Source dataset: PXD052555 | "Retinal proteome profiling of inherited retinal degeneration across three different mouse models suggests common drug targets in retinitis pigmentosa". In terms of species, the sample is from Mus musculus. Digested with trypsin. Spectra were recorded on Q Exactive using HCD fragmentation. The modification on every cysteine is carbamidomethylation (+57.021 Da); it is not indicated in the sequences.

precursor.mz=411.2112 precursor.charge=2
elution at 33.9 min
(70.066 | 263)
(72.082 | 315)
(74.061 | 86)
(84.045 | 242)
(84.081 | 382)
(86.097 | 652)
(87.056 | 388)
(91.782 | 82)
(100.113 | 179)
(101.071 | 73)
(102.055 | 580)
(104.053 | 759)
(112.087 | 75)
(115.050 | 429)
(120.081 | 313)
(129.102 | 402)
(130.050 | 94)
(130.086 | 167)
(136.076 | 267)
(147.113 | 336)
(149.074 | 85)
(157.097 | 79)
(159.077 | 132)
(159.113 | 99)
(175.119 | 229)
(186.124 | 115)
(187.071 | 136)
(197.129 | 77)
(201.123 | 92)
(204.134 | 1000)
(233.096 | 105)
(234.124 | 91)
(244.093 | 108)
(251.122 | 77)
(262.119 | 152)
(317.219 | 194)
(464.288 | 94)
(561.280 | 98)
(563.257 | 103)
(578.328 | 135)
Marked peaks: 147.113 is y(1) +K, 204.134 is y(2) +G, 317.219 is y(3) +I, 464.288 is y(4) +F, 578.328 is y(5) +N, 115.050 is b(2) +GG, 244.093 is b(3) +E, 129.102 is y(1)-18, 130.086 is y(1)-17, 186.124 is y(2)-18, 87.056 is a(2), 159.077 is GE-28 internal, 187.071 is GE internal, 234.124 is NF-28 internal, 262.119 is NF internal, 84.045 is immonium E-18, 84.081 is immonium K-17, 86.097 is immonium L/I, 102.055 is immonium E, 120.081 is immonium F
Suggested sequence: GGENFIGK, probability 99%
Cleavages seen: 6 of 7; Source protein: Tubby-related protein 1 (Tulp1, Q9Z273); Position in protein: 363-370; Taxon: Mus musculus; Observed mass: 820.408 Da; Order not shown by the fragments: none